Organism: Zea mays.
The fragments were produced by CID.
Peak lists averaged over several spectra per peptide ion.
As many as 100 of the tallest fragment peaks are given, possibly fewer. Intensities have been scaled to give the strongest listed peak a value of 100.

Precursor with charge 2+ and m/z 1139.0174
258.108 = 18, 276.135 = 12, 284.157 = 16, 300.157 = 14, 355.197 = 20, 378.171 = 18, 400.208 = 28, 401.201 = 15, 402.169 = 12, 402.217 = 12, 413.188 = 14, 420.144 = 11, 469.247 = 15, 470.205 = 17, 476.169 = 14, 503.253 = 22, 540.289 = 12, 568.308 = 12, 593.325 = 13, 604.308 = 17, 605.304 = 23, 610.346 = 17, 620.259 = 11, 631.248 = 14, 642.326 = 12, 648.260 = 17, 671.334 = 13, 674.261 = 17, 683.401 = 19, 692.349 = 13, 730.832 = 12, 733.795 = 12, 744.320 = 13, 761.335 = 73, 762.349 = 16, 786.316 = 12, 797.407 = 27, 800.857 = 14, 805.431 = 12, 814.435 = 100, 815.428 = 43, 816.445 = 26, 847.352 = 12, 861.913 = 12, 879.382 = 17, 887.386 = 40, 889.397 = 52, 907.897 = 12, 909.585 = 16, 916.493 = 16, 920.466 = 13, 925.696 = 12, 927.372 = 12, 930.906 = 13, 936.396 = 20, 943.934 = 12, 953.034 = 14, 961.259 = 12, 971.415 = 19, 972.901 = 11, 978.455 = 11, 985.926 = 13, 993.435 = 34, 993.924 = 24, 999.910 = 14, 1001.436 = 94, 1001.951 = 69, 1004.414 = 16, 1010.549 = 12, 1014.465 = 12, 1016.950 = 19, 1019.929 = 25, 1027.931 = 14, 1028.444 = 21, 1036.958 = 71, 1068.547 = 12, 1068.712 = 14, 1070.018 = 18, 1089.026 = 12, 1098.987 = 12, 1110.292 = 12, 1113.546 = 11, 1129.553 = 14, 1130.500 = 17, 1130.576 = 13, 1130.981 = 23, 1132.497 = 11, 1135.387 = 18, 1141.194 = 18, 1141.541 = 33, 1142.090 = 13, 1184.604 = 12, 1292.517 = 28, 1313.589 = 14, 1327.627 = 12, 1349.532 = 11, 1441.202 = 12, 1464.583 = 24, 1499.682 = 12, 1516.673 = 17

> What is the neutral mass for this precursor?
Taking the proton mass 1.00728 off the m/z and then multiplying by 2 gives 2276.020 Da.

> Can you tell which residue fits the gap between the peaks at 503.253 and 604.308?
The gap is 101.055, which matches threonine (T), residue mass 101.048.

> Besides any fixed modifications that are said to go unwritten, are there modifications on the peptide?
Yes. Mods: carbamidomethylation on C6 and carbamidomethylation on C10.

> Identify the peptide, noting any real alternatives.
DLATSC(cam)IQDC(cam)QGNPLTNLAW
How sure: firm, 99%

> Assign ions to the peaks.
- 276.135: y2
- 300.157: b3
- 401.201: b4
- 420.144: int. ATSC(cam)
- 470.205: b5-18
- 503.253: y4
- 604.308: y5
- 610.346: int. PLTNLA
- 620.259: a6
- 648.260: b6
- 761.335: b7
- 762.349: b7 iso1
- 797.407: y7-17
- 814.435: y7
- 815.428: y7 iso1
- 816.445: y7 iso2
- 889.397: b8
- 1004.414: b9
- 1113.546: y10
- 1130.500: p-17^2
- 1292.517: b11
- 1349.532: b12
- 1499.682: y13-17
- 1516.673: y13

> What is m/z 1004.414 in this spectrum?
m/z 1004.414 represents b9, namely the first 9 residues (DLATSCIQD), charge 1+.

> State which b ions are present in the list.
b3, b4, b6, b7, b8, b9, b11 and b12.

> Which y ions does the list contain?
y2, y4, y5, y7, y10 and y13.

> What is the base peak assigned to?
Identity of m/z 814.435: y7 - the last 7 residues (PLTNLAW), charge 1+.